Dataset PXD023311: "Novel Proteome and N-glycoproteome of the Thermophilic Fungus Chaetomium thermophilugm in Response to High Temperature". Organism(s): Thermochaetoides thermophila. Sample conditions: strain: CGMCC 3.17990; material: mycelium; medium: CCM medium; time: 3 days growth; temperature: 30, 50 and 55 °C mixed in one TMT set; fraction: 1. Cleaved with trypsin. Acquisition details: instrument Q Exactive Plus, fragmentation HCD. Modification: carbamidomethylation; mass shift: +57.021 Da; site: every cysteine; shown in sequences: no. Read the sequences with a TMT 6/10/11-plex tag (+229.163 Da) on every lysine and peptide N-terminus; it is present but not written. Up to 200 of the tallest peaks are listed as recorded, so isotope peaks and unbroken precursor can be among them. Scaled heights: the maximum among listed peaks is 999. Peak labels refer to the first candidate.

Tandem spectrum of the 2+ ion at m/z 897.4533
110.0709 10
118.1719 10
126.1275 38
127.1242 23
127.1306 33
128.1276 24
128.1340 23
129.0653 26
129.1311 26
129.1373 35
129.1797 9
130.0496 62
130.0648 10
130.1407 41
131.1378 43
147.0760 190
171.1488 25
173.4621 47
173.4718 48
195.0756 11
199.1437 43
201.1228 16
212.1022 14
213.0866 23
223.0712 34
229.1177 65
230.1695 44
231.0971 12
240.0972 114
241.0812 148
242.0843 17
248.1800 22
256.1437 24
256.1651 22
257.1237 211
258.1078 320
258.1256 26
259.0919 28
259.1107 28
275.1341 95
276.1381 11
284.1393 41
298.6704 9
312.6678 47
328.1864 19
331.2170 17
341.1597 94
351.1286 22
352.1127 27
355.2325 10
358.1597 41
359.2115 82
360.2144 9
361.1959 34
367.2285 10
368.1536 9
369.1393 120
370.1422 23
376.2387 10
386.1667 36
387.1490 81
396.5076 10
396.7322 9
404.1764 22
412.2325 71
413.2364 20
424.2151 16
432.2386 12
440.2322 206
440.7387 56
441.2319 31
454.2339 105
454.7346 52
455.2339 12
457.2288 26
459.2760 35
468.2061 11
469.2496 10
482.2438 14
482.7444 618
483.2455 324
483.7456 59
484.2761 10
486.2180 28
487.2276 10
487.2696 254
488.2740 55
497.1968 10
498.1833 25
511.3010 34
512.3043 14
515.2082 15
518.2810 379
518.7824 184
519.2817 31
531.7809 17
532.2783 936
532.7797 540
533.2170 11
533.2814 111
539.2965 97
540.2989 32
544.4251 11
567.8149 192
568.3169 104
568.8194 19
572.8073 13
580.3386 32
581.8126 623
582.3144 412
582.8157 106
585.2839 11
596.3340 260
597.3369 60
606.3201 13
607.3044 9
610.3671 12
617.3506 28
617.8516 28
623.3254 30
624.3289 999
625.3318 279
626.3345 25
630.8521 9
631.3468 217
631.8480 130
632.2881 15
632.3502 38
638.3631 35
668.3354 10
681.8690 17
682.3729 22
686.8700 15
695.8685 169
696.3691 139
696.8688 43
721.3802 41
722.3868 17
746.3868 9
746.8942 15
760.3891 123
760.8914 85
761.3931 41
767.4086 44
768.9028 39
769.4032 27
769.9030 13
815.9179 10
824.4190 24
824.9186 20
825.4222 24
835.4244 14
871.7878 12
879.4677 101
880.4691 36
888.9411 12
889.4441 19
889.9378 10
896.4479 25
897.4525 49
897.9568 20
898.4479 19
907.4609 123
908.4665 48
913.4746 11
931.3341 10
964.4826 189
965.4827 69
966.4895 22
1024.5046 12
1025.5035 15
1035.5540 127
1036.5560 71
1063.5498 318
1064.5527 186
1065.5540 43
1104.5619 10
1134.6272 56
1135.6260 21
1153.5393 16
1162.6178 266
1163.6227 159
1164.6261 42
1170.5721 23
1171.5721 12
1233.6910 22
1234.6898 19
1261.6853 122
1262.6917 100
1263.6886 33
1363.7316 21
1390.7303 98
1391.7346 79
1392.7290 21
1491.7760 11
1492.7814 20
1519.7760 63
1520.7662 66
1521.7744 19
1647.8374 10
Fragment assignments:
y(1) +Q 147.08
y(2) +Q 275.13
y(3) +E 404.18
y(4) +E 533.22
y(5) +V 632.29
y(10) 1170.57
b(1) +E 359.21
b(2) +Q 487.27
b(3) +H 624.33
b(4) +P 721.38
b(5) +W 907.46
b(6) +G 964.48
b(6)++ 482.74
b(7) +V 1063.55
b(7)++ 532.28
b(8) +V 1162.62
b(8)++ 581.81
b(9) +V 1261.69
b(9)++ 631.35
b(10) +E 1390.73
b(10)++ 695.87
b(11) +E 1519.78
b(11)++ 760.39
b(12) +Q 1647.84
b(12)++ 824.42
y(1)-H2O 129.07
y(2)-H2O 257.12
y(2)-NH3 258.11
y(3)-H2O 386.17
y(3)-NH3 387.15
y(4)-H2O 515.21
y(10)-NH3 1153.54
b(3)-H2O 606.32
b(3)-NH3 607.30
b(5)-H2O 889.44
b(8)-H2O++ 572.81
a(1) 331.22
a(2) 459.28
a(3) 596.33
a(5) 879.47
a(7) 1035.55
a(8) 1134.63
a(9) 1233.69
a(11) 1491.78
precursor-NH3++ 888.94
precursor++ 897.45
int. VV-CO 171.15
int. VV 199.14
int. VE-CO 201.12
int. VE 229.12
int. EE-CO 231.10
int. EE-H2O 241.08
int. PW-CO 256.14
int. GVV 256.17
int. EE 259.09
int. PW 284.14
int. VVE 328.19
int. PWG 341.16
int. GVVV 355.23
int. VEE 358.16
int. VVEE 457.23
int. VEEQ 486.22
int. PWGVV 539.30
int. PWGVVV 638.36
imm. H 110.07
cleaved tag 230.17
tag reporter 126.13
tag reporter 127.12
tag reporter 127.13
tag reporter 128.13
tag reporter 128.13
tag reporter 129.13
tag reporter 129.14
tag reporter 130.14
tag reporter 131.14
int. EE-H2O iso1 242.08
y(2)-H2O iso1 258.13
y(2)-NH3 iso1 259.11
y(2) iso1 276.14
b(1) iso1 360.21
b(6)++ iso1 483.25
b(6)++ iso2 483.75
b(2) iso1 488.27
b(7)++ iso1 532.78
b(7)++ iso2 533.28
int. PWGVV iso1 540.30
b(8)++ iso1 582.31
b(8)++ iso2 582.82
a(3) iso1 597.34
b(3) iso1 625.33
b(3) iso2 626.33
b(9)++ iso1 631.85
b(9)++ iso2 632.35
b(10)++ iso1 696.37
b(10)++ iso2 696.87
b(4) iso1 722.39
b(11)++ iso1 760.89
b(11)++ iso2 761.39
b(12)++ iso1 824.92
b(12)++ iso2 825.42
a(5) iso1 880.47
precursor++ iso1 897.96
b(5) iso1 908.47
b(6) iso1 965.48
b(6) iso2 966.49
a(7) iso1 1036.56
b(7) iso1 1064.55
b(7) iso2 1065.55
a(8) iso1 1135.63
b(8) iso1 1163.62
b(8) iso2 1164.63
y(10) iso1 1171.57
a(9) iso1 1234.69
b(9) iso1 1262.69
b(9) iso2 1263.69
b(10) iso1 1391.73
b(10) iso2 1392.73
a(11) iso1 1492.78
b(11) iso1 1520.77
b(11) iso2 1521.77
Proposed peptide: EQHPWGVVVEEQQ
Conf.: very strong
Monoisotopic mass: 1792.8947 Da
Share of listed intensity explained: 80%
Species: Chaetomium thermophilum
Observed mass: 1792.892 Da
Stretches of unproven order: none